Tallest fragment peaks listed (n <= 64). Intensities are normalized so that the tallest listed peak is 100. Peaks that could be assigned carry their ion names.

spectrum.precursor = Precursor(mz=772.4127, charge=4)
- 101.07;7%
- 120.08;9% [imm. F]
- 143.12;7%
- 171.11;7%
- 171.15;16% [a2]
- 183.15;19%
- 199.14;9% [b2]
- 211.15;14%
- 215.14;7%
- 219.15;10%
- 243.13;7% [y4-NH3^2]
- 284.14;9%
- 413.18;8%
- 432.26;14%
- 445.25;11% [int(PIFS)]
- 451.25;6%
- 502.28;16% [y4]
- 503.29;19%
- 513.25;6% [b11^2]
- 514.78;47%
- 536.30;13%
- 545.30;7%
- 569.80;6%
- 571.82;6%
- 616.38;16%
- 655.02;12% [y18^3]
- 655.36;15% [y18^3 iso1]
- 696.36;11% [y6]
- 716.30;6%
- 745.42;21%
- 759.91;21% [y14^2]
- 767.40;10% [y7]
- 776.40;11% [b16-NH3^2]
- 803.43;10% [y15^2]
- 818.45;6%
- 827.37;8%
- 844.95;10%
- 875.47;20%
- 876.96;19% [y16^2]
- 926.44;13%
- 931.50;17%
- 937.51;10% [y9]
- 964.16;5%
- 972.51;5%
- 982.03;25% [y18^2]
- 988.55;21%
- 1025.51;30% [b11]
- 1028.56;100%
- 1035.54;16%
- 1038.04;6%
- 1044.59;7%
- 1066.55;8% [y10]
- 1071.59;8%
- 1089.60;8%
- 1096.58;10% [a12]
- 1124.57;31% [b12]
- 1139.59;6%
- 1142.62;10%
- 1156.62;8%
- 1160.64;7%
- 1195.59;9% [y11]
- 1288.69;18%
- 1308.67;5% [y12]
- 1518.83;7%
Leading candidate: VVASDRPDGGAVPIFSPILEEGLAGHPVMR
ID confidence: 90%
Other possibilities: nothing close
PTMs: none; Formula: C137H220N38O41S; Calculated monoisotopic mass: 3085.6019 Da; Error: +6.4 ppm; Intensity explained: 36%; Bond coverage: 13 of 29; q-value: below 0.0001; Protein match: GAF domain-containing protein (DVU_2487, Q728W5); Location: 149-178; Species: Nitratidesulfovibrio vulgaris; Observed mass: 3085.622 Da; Residues the ladder does not order: A3-A11, P13-I14, P17-I18, G22-L23, G25-H26, P27-R30
Probably mixed in: VAPEHLEVLTAQPWELAGSLR, charge 3, m/z 772.75; its peaks: b2 171.11, y4 432.26, y5 503.29, y6 616.38, y7 745.42, b8 875.47, y8 931.50, b9 988.55, y9 1028.56, b10 1089.60, y10 1156.62, b11 1160.64, b12 1288.69

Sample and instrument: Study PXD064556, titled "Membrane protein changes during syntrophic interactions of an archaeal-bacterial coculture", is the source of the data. Organisms in this study: Nitratidesulfovibrio vulgaris str. Hildenborough and Methanococcus maripaludis S2. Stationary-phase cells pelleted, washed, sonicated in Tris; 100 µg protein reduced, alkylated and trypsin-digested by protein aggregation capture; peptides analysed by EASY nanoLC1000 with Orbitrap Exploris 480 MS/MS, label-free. Recorded for this sample: material: whole cells; medium: CCMA medium, anaerobic, 37 °C; time: stationary phase. The proteins had been digested by trypsin. Instrument: Orbitrap Exploris 480 (fragmentation by HCD).